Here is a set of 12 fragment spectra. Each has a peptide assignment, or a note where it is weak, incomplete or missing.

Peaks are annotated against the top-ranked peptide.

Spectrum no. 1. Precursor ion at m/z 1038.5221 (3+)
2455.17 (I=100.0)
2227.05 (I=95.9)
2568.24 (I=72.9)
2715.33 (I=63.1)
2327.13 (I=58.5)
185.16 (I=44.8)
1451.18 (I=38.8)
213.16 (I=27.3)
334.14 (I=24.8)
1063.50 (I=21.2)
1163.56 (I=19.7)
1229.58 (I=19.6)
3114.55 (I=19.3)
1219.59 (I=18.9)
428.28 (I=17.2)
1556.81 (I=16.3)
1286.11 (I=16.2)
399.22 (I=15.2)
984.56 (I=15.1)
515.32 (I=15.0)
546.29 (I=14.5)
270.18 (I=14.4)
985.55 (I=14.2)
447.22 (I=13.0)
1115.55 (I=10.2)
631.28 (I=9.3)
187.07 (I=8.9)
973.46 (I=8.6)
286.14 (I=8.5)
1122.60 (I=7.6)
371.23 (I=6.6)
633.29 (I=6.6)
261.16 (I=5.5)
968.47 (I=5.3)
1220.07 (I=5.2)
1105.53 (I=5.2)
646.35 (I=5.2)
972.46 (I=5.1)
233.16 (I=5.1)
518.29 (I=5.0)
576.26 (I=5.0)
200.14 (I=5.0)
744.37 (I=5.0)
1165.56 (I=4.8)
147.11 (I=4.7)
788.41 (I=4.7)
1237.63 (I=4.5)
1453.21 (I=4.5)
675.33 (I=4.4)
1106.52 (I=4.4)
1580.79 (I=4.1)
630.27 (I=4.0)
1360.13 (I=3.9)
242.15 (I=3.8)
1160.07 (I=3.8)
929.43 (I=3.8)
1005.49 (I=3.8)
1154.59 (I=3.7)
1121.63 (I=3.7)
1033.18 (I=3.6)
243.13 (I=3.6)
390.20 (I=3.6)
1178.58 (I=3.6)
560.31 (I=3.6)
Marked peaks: 147.11 (y(1)) | 428.28 (y(4)) | 515.32 (y(5)) | 646.35 (y(6)) | 984.56 (y(9)) | 1063.50 (y(19)++) | 1163.56 (y(21)++) | 2455.17 (y(22)) | 2568.24 (y(23)) | 2715.33 (y(24)) | 1451.18 (y(26)++) | 213.16 (b(2)) | 270.18 (b(3)) | 399.22 (b(4)) | 546.29 (b(5)) | 788.41 (b(7)) | 2227.05 (b(20)) | 200.14 (y(2)-H2O) | 560.31 (y(10)-H2O++) | 1154.59 (y(21)-H2O++) | 1219.59 (y(22)-NH3++) | 1105.53 (b(20)-NH3++) | 185.16 (a(2)) | 518.29 (a(5)) | 187.07 (int. GE) | 233.16 (int. FL-CO) | 242.15 (int. QI) | 243.13 (int. LE) | 261.16 (int. FL) | 286.14 (int. VGE) | 334.14 (int. GEF) | 390.20 (int. EFL) | 447.22 (int. GEFL)
Best candidate: LVGEFLEVTCINPT[-18.0106]FICDH[+15.9949]PQIMSPLAK, probability 0.15; alternatively LVGEFLEVTCINPTFICD[-18.0106]HPQIM[+15.9949]SPLAK, probability 0.10; alternatively LVGEFLEVTCINPT[-18.0106]FICDHPQIM[+15.9949]SPLAK, probability 0.05
Precursor neutral mass: 3112.544 Da

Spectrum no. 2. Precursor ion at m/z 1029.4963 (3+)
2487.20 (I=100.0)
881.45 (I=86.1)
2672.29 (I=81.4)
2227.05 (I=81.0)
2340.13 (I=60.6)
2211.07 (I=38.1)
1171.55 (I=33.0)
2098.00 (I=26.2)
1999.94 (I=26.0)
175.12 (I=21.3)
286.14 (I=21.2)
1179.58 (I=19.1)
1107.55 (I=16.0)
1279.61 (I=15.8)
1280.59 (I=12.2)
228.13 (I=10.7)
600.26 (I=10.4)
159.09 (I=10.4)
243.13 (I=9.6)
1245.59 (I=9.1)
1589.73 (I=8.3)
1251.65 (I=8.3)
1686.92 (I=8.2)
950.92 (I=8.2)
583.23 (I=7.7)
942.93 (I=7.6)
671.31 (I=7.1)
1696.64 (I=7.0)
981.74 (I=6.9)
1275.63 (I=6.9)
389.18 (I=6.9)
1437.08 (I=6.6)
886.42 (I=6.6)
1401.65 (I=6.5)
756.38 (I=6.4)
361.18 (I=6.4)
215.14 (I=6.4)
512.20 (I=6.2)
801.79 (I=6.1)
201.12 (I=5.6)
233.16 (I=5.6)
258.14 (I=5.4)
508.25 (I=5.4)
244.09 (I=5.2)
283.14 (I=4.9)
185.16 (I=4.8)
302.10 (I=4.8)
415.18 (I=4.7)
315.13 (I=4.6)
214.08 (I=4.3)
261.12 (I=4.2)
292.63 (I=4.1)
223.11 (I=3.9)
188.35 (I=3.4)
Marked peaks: 175.12 (y(1)) | 361.18 (y(3)) | 508.25 (y(4)) | 671.31 (y(5)) | 881.45 (y(7)) | 1251.65 (y(10)) | 950.92 (y(13)++) | 1999.94 (y(14)) | 2227.05 (y(16)) | 2340.13 (y(17)) | 2487.20 (y(18)) | 1279.61 (y(19)++) | 2672.29 (y(20)) | 286.14 (b(3)) | 415.18 (b(4)) | 600.26 (b(6)) | 512.20 (b(5)-NH3) | 583.23 (b(6)-NH3) | 258.14 (a(3)) | 215.14 (int. LE-CO) | 228.13 (int. LN) | 243.13 (int. LE) | 244.09 (int. EN) | 315.13 (int. ENA)
Best candidate: GDLENAFLNLVQC[+305.0682]IQNKPLYFADR, probability 0.85
Precursor error: +1.1 ppm
Cleavages seen: 14 of 23
Precursor neutral mass: 3085.467 Da
Order not fixed by the main ion series: G1-L3, N9-L10, Q12-I14, Q15-K17, P18-L19, A22-D23

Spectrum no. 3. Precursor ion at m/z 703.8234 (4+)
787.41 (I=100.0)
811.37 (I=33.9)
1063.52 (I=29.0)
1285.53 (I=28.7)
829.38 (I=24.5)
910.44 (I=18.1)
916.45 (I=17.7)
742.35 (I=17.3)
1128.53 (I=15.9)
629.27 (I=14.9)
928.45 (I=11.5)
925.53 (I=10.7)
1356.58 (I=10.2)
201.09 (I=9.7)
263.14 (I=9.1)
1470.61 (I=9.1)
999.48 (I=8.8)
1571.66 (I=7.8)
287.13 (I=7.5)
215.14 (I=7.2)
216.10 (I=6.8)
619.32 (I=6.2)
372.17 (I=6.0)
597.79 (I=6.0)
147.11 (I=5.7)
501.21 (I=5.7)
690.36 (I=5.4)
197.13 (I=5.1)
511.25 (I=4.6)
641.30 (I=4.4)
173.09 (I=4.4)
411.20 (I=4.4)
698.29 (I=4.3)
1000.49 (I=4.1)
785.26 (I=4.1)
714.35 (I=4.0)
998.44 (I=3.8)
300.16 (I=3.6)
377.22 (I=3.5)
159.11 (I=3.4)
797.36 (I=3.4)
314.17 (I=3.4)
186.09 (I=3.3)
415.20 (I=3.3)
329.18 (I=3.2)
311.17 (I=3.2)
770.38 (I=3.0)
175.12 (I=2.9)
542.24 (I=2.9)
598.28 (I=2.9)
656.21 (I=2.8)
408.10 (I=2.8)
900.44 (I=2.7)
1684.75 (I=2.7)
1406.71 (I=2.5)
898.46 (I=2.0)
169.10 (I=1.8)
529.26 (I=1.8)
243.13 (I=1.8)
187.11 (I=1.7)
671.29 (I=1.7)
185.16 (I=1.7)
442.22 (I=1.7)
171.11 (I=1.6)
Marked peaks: 147.11 (y(1)) | 377.22 (y(3)) | 619.32 (y(5)) | 690.36 (y(6)) | 787.41 (y(7)) | 916.45 (y(8)) | 1063.52 (y(9)) | 1285.53 (y(10)) | 1356.58 (y(11)) | 1470.61 (y(12)) | 1571.66 (y(13)) | 1684.75 (y(14)) | 372.17 (b(3)) | 501.21 (b(4)) | 629.27 (b(5)) | 742.35 (b(6)) | 829.38 (b(7)) | 415.20 (b(7)++) | 928.45 (b(8)) | 999.48 (b(9)) | 1128.53 (b(10)) | 770.38 (y(7)-NH3) | 811.37 (b(7)-H2O) | 910.44 (b(8)-H2O) | 714.35 (a(6)) | 159.11 (int. SV-CO) | 169.10 (int. PA) | 171.11 (int. VA) | 173.09 (int. AE-CO) | 186.09 (int. NA) | 187.11 (int. SV) | 197.13 (int. IT-H2O) | 201.09 (int. AE) | 215.14 (int. IT) | 216.10 (int. TN) | 243.13 (int. EI) | 287.13 (int. TNA) | 300.16 (int. VAE) | 311.17 (int. QLS-H2O) | 314.17 (int. AEI) | 329.18 (int. QLS) | 408.10 (int. NAC[+119.0041]) | 411.20 (int. PANQ) | 641.30 (int. PANQMV)
Best candidate: AYHEQLSVAEITNAC[+119.0041]FEPANQMVK, probability 0.90
Precursor error: -0.8 ppm
Cleavages seen: 19 of 23
Precursor neutral mass: 2811.264 Da
Order not fixed by the main ion series: A1-H3, N20-Q21, M22-V23

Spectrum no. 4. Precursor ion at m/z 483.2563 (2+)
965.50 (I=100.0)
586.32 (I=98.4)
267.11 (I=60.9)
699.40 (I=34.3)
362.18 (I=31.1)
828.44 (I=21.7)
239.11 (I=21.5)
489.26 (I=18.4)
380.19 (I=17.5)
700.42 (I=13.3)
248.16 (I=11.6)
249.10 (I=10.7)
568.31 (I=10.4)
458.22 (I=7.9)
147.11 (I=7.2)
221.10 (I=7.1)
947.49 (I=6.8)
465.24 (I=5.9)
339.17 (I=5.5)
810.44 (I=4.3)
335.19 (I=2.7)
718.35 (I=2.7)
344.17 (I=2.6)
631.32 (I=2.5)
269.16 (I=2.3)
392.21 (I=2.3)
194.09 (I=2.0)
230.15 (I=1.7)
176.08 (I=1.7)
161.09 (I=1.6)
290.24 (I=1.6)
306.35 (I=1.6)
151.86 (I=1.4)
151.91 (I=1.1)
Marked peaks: 147.11 (y(1)) | 248.16 (y(2)) | 335.19 (y(3)) | 392.21 (y(4)) | 489.26 (y(5)) | 586.32 (y(6)) | 699.40 (y(7)) | 828.44 (y(8)) | 267.11 (b(2)) | 380.19 (b(3)) | 631.32 (b(6)) | 718.35 (b(7)) | 230.15 (y(2)-H2O) | 568.31 (y(6)-H2O) | 810.44 (y(8)-H2O) | 249.10 (b(2)-H2O) | 362.18 (b(3)-H2O) | 239.11 (a(2)) | 965.50 (parent)
Best candidate: HELPPGSTK, probability 0.99
Precursor error: +0.3 ppm
Cleavages seen: 8 of 8
Precursor neutral mass: 964.498 Da
Termini: one end was not made by the enzyme
Order not fixed by the main ion series: none

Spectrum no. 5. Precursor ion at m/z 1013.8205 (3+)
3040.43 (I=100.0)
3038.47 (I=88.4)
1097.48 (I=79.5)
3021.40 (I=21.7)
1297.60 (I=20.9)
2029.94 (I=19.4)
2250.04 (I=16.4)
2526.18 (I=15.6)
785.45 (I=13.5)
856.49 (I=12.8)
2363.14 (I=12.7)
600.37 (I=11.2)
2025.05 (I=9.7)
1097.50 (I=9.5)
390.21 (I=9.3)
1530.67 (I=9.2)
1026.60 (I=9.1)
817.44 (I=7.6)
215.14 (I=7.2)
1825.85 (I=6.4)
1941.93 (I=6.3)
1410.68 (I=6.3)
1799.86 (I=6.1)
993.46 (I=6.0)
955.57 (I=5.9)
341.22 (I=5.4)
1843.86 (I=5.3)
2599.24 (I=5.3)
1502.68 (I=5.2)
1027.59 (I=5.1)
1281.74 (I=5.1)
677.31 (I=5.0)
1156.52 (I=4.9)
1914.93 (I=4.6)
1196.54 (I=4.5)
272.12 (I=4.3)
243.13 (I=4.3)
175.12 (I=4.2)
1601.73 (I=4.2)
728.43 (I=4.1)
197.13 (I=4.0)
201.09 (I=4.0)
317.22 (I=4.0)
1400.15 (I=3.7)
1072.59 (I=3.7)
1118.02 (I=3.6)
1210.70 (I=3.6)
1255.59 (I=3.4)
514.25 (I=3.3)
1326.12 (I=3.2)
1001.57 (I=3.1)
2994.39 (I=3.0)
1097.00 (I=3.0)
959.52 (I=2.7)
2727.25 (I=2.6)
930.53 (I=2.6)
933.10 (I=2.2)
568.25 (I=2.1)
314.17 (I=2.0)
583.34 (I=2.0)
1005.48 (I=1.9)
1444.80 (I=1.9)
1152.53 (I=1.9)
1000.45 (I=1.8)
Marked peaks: nothing assigned
Best candidate: not identified
Precursor neutral mass: 3038.440 Da

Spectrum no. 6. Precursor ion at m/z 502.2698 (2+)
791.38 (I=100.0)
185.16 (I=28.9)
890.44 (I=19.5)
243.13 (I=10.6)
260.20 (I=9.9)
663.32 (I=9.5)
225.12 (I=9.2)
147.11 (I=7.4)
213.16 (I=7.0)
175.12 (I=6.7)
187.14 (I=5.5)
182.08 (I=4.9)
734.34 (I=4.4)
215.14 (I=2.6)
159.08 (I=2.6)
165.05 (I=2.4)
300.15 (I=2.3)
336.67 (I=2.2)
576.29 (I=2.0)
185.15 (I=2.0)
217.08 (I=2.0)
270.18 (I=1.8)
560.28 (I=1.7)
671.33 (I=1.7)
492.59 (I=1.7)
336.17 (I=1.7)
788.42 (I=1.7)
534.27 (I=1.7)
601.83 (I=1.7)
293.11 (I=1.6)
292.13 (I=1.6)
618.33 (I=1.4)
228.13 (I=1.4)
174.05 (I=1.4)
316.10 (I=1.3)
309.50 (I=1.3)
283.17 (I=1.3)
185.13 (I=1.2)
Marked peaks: 175.12 (y(1)) | 576.29 (y(4)) | 663.32 (y(5)) | 791.38 (y(7)) | 890.44 (y(8)) | 213.16 (b(2)) | 270.18 (b(3)) | 185.16 (a(2)) | 159.08 (int. AS) | 228.13 (int. VGA)
Best candidate: IVGASTNWR, probability 0.99
Precursor error: +0.4 ppm
Cleavages seen: 6 of 8
Precursor neutral mass: 1002.525 Da
Termini: one end was not made by the enzyme
Order not fixed by the main ion series: T6-W8

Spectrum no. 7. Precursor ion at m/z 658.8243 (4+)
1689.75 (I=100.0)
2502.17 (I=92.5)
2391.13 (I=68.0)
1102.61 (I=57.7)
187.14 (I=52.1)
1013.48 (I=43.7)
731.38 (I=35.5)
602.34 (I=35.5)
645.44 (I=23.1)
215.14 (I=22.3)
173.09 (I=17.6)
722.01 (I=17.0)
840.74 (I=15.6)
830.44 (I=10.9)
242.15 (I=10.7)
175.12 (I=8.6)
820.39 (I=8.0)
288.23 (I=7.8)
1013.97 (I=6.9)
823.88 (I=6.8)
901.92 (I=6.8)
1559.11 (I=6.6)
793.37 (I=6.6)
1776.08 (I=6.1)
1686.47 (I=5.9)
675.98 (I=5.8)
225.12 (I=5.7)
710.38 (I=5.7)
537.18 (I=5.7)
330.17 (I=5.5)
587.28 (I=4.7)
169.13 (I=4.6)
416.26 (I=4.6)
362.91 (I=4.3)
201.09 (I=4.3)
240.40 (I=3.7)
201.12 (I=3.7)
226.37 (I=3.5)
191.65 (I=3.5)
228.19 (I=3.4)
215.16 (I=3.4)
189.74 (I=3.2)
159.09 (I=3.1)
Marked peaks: 175.12 (y(1)) | 416.26 (y(3)) | 602.34 (y(4)) | 731.38 (y(5)) | 830.44 (y(6)) | 1013.48 (y(17)++) | 2391.13 (y(20)) | 242.15 (b(2)) | 1689.75 (b(15)) | 901.92 (b(16)++) | 2502.17 (y(21)-NH3) | 225.12 (b(2)-NH3) | 187.14 (int. IT-CO) | 201.12 (int. VT) | 215.14 (int. IT) | 330.17 (int. TDL) | 159.09 (W immonium)
Best candidate: LQVEHPVTEMITGTDLVEWQLR with a calcium ion in place of two protons (+37.947 Da) (unlocalised), probability 0.40
Precursor neutral mass: 2631.268 Da

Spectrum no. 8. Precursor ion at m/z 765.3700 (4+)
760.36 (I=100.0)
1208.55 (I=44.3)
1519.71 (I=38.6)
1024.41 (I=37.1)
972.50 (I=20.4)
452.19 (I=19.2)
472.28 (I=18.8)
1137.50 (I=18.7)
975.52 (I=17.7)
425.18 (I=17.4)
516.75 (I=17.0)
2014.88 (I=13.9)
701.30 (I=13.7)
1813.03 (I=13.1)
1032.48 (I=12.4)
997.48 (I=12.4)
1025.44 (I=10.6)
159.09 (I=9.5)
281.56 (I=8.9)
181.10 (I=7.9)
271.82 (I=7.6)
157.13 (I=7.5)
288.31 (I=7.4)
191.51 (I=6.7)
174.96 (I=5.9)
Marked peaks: 472.28 (y(4)) | 1024.41 (y(8)) | 1137.50 (y(9)) | 1208.55 (y(10)) | 1519.71 (y(13)) | 760.36 (y(13)++) | 452.19 (b(4)) | 1032.48 (b(10)-H2O) | 516.75 (b(10)-H2O++)
Best candidate: ADHQPLTEASYVNLPTIALC[+119.0041]NTDSPLR, probability 0.35
Precursor neutral mass: 3057.451 Da

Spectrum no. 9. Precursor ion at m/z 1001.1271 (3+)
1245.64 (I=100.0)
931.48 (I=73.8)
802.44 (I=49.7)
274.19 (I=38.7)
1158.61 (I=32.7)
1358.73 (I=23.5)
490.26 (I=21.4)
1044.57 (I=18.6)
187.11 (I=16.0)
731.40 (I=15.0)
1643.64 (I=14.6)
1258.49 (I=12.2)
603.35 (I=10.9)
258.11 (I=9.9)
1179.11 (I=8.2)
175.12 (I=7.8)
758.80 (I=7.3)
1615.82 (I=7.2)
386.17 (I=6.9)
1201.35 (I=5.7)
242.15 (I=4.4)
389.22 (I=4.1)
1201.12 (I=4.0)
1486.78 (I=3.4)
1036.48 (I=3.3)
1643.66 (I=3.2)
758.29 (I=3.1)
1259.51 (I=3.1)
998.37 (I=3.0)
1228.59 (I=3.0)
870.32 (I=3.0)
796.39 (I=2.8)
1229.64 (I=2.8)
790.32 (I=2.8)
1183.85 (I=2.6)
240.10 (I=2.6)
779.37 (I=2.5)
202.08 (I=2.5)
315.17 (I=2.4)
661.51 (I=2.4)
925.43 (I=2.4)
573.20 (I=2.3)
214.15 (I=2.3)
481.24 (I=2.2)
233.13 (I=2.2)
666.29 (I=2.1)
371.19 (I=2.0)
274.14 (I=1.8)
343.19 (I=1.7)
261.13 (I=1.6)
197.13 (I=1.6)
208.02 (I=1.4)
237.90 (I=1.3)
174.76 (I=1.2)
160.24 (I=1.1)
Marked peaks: 175.12 (y(1)) | 274.19 (y(2)) | 389.22 (y(3)) | 490.26 (y(4)) | 603.35 (y(5)) | 731.40 (y(6)) | 802.44 (y(7)) | 931.48 (y(8)) | 1044.57 (y(9)) | 1158.61 (y(10)) | 1245.64 (y(11)) | 1358.73 (y(12)) | 1486.78 (y(13)) | 1615.82 (y(14)) | 870.32 (b(5)) | 998.37 (b(6)) | 1258.49 (b(8)) | 1643.64 (b(11)) | 1228.59 (y(11)-NH3) | 202.08 (int. SN) | 214.15 (int. QL-CO) | 233.13 (int. M[+15.9949]I-CO) | 240.10 (int. QE-H2O) | 242.15 (int. QL) | 258.11 (int. QE) | 261.13 (int. M[+15.9949]I) | 315.17 (int. ISN) | 371.19 (int. IQE) | 386.17 (int. QEQ)
Best candidate: YC[+305.0682]GQLQM[+15.9949]IQEQISNLEAQITDVR, probability 0.85
Precursor error: -1.1 ppm
Cleavages seen: 17 of 22
Precursor neutral mass: 3000.359 Da
Order not fixed by the main ion series: Y1-L5, M7-I8

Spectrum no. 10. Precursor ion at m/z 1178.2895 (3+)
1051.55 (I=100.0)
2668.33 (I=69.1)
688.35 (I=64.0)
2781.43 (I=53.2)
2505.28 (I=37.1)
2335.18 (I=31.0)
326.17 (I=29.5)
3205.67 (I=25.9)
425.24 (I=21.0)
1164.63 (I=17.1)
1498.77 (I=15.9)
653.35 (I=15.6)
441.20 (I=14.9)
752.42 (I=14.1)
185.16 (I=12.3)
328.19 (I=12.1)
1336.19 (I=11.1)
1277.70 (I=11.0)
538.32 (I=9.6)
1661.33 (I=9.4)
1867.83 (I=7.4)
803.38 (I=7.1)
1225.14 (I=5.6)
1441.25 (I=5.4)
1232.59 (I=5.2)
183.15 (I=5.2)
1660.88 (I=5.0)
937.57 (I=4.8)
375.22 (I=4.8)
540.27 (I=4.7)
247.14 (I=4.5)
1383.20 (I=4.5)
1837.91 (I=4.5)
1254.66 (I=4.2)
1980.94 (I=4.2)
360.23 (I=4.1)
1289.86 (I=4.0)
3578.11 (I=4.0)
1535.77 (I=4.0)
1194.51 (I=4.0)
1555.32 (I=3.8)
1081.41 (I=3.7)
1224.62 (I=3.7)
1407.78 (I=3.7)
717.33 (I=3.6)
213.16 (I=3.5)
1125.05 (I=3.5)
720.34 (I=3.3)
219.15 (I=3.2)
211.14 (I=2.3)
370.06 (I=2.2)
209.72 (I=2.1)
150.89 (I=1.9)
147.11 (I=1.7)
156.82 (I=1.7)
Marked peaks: 147.11 (y(1)) | 375.22 (y(3)) | 688.35 (y(6)) | 803.38 (y(7)) | 2335.18 (y(21)) | 1224.62 (y(22)++) | 2505.28 (y(23)) | 2668.33 (y(24)) | 2781.43 (y(25)) | 3205.67 (y(29)) | 213.16 (b(2)) | 328.19 (b(3)) | 425.24 (b(4)) | 538.32 (b(5)) | 653.35 (b(6)) | 752.42 (b(7)) | 185.16 (a(2)) | 183.15 (int. PL-CO) | 211.14 (int. PL) | 326.17 (int. IDP) | 441.20 (int. DPLD)
Best candidate: VIDPLDVIYGISLQGLHNQLLNSNLDPSEVEK, probability 0.90
Precursor error: +0.2 ppm
Cleavages seen: 14 of 31
Precursor neutral mass: 3531.847 Da
Termini: one end was not made by the enzyme
Order not fixed by the main ion series: V1-I2, S12-L25, P27-E29, V30-E31

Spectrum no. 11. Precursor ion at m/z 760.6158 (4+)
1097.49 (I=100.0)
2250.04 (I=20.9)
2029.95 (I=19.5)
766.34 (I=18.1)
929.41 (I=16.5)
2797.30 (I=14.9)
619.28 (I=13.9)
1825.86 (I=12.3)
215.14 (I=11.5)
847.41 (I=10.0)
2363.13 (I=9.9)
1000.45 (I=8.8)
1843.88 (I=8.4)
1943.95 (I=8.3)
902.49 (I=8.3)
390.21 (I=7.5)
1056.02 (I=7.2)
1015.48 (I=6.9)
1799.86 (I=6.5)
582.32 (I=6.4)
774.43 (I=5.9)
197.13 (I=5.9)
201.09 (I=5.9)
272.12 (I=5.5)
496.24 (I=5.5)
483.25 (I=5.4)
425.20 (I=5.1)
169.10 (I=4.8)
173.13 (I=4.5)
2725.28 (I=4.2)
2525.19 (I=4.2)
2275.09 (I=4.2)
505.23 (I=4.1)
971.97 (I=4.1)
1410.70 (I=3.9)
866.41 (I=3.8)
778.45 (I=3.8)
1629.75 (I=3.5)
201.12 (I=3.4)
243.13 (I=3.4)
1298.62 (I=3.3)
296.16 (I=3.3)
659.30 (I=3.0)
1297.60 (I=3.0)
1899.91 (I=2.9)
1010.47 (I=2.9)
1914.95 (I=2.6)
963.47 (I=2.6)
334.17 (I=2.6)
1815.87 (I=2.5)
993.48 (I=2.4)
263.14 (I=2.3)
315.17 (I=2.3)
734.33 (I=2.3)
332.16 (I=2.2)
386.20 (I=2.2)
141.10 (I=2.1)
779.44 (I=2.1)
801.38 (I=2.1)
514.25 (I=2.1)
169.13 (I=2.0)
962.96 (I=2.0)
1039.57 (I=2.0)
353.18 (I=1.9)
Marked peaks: nothing assigned
Best candidate: unassigned
Precursor neutral mass: 3038.434 Da

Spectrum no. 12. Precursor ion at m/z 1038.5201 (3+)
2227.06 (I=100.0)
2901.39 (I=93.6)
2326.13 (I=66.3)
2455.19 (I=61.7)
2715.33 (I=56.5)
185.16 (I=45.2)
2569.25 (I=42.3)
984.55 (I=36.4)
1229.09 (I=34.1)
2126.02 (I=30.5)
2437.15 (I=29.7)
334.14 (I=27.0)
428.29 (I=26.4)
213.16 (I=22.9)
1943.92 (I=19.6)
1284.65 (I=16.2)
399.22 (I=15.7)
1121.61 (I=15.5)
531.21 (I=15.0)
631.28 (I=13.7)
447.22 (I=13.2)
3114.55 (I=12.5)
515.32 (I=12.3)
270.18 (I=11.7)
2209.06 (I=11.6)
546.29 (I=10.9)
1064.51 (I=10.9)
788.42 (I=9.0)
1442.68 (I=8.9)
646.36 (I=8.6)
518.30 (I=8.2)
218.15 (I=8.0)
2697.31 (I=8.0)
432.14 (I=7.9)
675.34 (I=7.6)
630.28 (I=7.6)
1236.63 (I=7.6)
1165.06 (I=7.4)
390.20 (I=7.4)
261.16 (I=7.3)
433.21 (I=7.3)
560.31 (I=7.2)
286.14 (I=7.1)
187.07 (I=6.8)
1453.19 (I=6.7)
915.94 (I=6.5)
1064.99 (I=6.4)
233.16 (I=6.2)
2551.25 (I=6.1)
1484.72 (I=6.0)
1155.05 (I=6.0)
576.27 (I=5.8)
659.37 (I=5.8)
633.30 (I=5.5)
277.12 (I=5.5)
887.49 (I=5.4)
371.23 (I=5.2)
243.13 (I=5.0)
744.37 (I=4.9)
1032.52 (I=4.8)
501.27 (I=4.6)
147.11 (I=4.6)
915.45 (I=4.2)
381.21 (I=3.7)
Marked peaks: 147.11 (y(1)) | 218.15 (y(2)) | 428.29 (y(4)) | 515.32 (y(5)) | 2126.02 (y(19)) | 2227.06 (y(20)) | 2326.13 (y(21)) | 2455.19 (y(22)) | 1284.65 (y(23)++) | 2715.33 (y(24)) | 2901.39 (y(26)) | 213.16 (b(2)) | 270.18 (b(3)) | 399.22 (b(4)) | 546.29 (b(5)) | 659.37 (b(6)) | 788.42 (b(7)) | 887.49 (b(8)) | 560.31 (y(10)-H2O++) | 2209.06 (y(20)-H2O) | 1155.05 (y(21)-NH3++) | 2437.15 (y(22)-H2O) | 2551.25 (y(23)-NH3) | 2697.31 (y(24)-H2O) | 1442.68 (y(26)-NH3++) | 381.21 (b(4)-H2O) | 185.16 (a(2)) | 371.23 (a(4)) | 518.30 (a(5)) | 1032.52 (parent-H2O+++) | 187.07 (int. GE) | 233.16 (int. FL-CO) | 243.13 (int. LE) | 261.16 (int. FL) | 277.12 (int. EF) | 286.14 (int. VGE) | 334.14 (int. GEF) | 390.20 (int. EFL) | 433.21 (int. VGEF) | 447.22 (int. GEFL)
Best candidate: LVGEFLEVTCINPTFICD[-18.0106]HPQIM[+15.9949]SPLAK, probability 0.20; alternatively LVGEFLEVTCINPT[-18.0106]FICDHPQIM[+15.9949]SPLAK, probability 0.10
Precursor neutral mass: 3112.538 Da

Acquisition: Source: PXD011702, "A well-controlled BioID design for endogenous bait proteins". Source organism: Homo sapiens. The study develops a BioID proximity-labelling design for endogenous p53 in which a T2A-BirA* module is knocked into the TP53 locus and a base editor converts T2A cleavage into a p53-BirA* fusion, giving isogenic control and bait populations. Endogenous-design samples are compared with forced overexpression of p53-BirA* and parental controls by label-free quantification after doxorubicin treatment, in biological triplicate. The protein sample was treated with trypsin for digestion. The peptides were measured on Q Exactive. These are deconvoluted peaks, so an ion of higher charge, the precursor included, can appear at its 1+ m/z.